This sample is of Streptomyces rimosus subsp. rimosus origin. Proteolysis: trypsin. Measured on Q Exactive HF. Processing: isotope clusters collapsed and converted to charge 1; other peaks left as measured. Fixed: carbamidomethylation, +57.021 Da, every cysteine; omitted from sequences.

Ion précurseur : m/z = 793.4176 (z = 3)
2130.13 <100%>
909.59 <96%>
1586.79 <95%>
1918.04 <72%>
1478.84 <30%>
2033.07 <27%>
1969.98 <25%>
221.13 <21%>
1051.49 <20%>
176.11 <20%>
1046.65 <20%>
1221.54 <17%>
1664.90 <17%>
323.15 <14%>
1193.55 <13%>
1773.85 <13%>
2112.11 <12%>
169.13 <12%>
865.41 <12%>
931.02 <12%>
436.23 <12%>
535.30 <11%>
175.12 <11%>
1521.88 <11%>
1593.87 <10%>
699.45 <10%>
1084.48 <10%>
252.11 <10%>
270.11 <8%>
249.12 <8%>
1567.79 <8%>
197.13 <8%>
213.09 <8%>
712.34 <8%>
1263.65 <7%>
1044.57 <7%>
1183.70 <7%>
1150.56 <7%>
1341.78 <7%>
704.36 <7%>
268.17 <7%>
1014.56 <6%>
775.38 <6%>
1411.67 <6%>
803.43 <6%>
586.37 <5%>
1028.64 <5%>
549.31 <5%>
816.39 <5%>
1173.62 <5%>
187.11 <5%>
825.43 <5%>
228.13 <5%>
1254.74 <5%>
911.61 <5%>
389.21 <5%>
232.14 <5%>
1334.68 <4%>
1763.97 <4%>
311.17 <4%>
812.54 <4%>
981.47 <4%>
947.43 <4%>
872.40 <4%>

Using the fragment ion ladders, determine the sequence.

The neutral mass calculated from the precursor m/z 793.4176 and charge 3+ is 2377.231 Da.

y series | from C-terminus | start H2O + H+ (19.018):
y1 175.12: +156.10 = R
y2 232.14: +57.02 = G
y 586.37: +354.23 = a gap of unknown composition
y 699.45: +113.08 = L/I
y 812.54: +113.09 = L/I
y 909.59: +97.05 = P
y 1046.65: +137.06 = H
y 1183.70: +137.05 = H
y 1254.74: +71.04 = A
y 1341.78: +87.04 = S
y 1478.84: +137.06 = H
y 1593.87: +115.03 = D
y 1664.90: +71.03 = A
y 1763.97: +99.07 = V
y 1918.04: +154.07 = a gap (could be G + P, in either order)
y 2033.07: +115.03 = D
y 2130.13: +97.06 = P
Gap between the last y ion and the whole peptide (MH+): 248.11 = a gap (could be F + T, in either order)

Putting the steps together: [gap 248.11]PD[gap 154.07]VADHSAHHPLL[gap 354.23]GR. This is not a full sequence. L stands for leucine or isoleucine, which have the same mass.

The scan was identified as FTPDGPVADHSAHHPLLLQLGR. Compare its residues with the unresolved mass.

FT weighs 248.116, for the gap of 248.11.
GP weighs 154.074, for the gap of 154.07.
LQL weighs 354.227, for the gap of 354.23.
The whole peptide comes to 2377.229 Da, against 2377.231 measured.

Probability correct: 99%
Assignments: internal PV-CO 169.13, y1 175.12, internal PV 197.13, internal PD 213.09, a2 221.13, y2 232.14, b2 249.12, internal PVA 268.17, internal PDG 270.11, y5 586.37, y6 699.45, y7 812.54, y8 909.59, y17^2 931.02, y9 1046.65, y10 1183.70, y11 1254.74, y12 1341.78, y13 1478.84, y14 1593.87, y15 1664.90, y16 1763.97, y18 1918.04, y19 2033.07, y20-H2O 2112.11, y20 2130.13